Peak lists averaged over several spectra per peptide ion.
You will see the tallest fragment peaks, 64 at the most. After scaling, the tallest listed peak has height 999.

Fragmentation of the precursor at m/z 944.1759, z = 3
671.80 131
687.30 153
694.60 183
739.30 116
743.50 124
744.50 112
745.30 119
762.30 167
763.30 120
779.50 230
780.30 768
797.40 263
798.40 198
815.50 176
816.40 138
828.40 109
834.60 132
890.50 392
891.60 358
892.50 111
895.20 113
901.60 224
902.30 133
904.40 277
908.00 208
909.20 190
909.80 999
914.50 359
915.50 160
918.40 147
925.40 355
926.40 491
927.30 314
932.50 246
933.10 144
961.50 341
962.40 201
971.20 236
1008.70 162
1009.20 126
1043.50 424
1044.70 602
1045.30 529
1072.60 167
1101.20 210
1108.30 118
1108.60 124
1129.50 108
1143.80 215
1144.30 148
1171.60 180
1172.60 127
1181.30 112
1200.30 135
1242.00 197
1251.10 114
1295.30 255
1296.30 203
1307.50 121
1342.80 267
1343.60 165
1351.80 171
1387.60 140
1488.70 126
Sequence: KLGGNC[Carbamidomethyl]IFAPANVTSEKEVQAALTLAK 99%
Chemical formula: C124H208N34O39S
Calculated mass: 2829.5059 Da
Cleavages seen: 19 of 26
From protein: 3-hydroxyacyl-CoA dehydrogenase type-2 (Hsd17b10, O70351)
Residues whose order the peaks leave open: G3-N5, P10-A11, N12-V13, S15-E16, T24-L25, A26-K27
Fragment ions:
mz,ion
687.30,y7
815.50,y8 +Q
914.50,y9 +V
1043.50,y10 +E
1171.60,y11 +K
1387.60,y13 +SE
694.60,y13²⁺
1488.70,y14 +T
745.30,y14²⁺
971.20,y19²⁺
1044.70,y20²⁺ +F
1101.20,y21²⁺ +I
1181.30,y22²⁺ +C[Carbamidomethyl]
1295.30,y25²⁺ +GGN
1351.80,y26²⁺ +L
743.50,b7
890.50,b8 +F
961.50,b9 +A
1129.50,b11 +PA
671.80,b13²⁺ +NV
1008.70,b19²⁺
1072.60,b20²⁺ +Q
1108.30,b21²⁺ +A
1143.80,b22²⁺ +A
1200.30,b23²⁺ +L
1307.50,b25²⁺ +TL
915.50,y9 M+1
962.40,b9 M+1
1172.60,y11 M+1

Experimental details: Organism of origin: Rattus norvegicus. The method of fragmentation was CID. Fragments were measured at unit resolution, so match them within 0.5 m/z.